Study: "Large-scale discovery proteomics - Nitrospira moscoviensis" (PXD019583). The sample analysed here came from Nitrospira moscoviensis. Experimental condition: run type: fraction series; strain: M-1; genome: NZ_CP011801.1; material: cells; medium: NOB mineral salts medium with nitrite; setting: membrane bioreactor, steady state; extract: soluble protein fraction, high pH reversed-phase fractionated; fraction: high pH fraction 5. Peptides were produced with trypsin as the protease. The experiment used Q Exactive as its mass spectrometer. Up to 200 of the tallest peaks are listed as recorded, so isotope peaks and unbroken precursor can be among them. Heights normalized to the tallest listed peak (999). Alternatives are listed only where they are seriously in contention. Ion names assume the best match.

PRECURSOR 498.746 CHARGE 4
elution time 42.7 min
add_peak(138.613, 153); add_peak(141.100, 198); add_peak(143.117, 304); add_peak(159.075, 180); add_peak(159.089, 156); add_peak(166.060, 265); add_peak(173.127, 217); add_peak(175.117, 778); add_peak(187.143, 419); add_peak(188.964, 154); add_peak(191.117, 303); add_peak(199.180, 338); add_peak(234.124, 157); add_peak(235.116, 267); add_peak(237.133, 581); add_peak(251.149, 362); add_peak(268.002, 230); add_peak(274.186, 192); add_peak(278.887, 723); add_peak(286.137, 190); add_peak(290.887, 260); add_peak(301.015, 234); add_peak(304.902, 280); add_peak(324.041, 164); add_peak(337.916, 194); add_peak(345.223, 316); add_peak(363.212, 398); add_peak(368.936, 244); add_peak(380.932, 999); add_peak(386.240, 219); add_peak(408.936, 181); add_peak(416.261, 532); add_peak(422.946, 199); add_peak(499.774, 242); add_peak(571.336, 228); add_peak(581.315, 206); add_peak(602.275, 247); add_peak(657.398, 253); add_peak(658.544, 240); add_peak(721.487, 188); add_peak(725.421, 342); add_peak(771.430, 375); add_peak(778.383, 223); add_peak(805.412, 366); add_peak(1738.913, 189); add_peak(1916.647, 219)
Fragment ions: immonium W at 159.089; y1 at 175.117; b2 at 237.133; y2 at 274.186; y3 at 345.223; y4 at 416.261; y7 at 805.412
Peptide matches: {"VHTSWVNPHEPYEAAVR": "90%"}
Modified residues: none
Monoisotopic mass: 1990.9650 Da
Protein: Malto-oligosyltrehalose synthase (NITMOv2_3876, A0A0K2GH20)
Taxon: Nitrospira moscoviensis
Precursor neutral mass: 1990.955 Da
Residues the ladder does not order: V1-H2, T3-E10, P11-E13